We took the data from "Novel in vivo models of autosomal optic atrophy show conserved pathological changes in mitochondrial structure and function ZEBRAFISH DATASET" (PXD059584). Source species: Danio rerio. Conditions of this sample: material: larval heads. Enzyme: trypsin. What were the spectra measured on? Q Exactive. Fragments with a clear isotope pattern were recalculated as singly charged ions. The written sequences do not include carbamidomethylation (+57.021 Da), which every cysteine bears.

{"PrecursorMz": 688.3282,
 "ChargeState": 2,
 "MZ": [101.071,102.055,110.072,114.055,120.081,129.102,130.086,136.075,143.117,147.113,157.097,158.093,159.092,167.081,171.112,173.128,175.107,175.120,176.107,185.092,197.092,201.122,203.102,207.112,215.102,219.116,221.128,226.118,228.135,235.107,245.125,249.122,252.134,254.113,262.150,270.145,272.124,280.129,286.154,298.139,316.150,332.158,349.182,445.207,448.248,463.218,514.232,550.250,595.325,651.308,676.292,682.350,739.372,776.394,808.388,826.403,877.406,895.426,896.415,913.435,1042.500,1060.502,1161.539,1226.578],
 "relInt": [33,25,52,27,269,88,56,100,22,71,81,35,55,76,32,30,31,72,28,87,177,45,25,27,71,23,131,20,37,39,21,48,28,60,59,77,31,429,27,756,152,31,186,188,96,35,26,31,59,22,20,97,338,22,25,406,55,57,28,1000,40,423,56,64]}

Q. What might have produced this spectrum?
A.
- (ac)-ATTFSSGSFVSSR	99%

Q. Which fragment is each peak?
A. 913.435 [y9] | 298.139 [b3-H2O] | 1060.502 [y10] | 826.403 [y8] | 739.372 [y7] | 120.081 [imm(F)] | 445.207 [b4-H2O] | 349.182 [y3] | 197.092 [b2-H2O] | 316.150 [b3] | 221.128 [TF-CO internal] | 682.350 [y6] | 448.248 [y4] | 185.092 [TT-H2O internal] | 175.120 [y1] | 215.102 [b2] | 262.150 [y2] | 895.426 [y9-H2O] | 249.122 [TF internal] | 1042.500 [y10-H2O] | 235.107 [FS internal] | 158.093 [y1-NH3] | 463.218 [b4] | 332.158 [y3-NH3] | 550.250 [b5] | 175.107 [TT-CO internal] | 896.415 [y9-NH3] | 207.112 [FS-CO internal] | 114.055 [b1] | 203.102 [TT internal] | 808.388 [y8-H2O] | 245.125 [y2-NH3] | 676.292 [b7-H2O]

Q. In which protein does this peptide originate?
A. Si:dkeyp-113d7.4 protein (krt1-19e, Q1JQ08), residues 17 to 29.

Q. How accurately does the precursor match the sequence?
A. The m/z calculates to 688.3281, so the error is +0.2 ppm.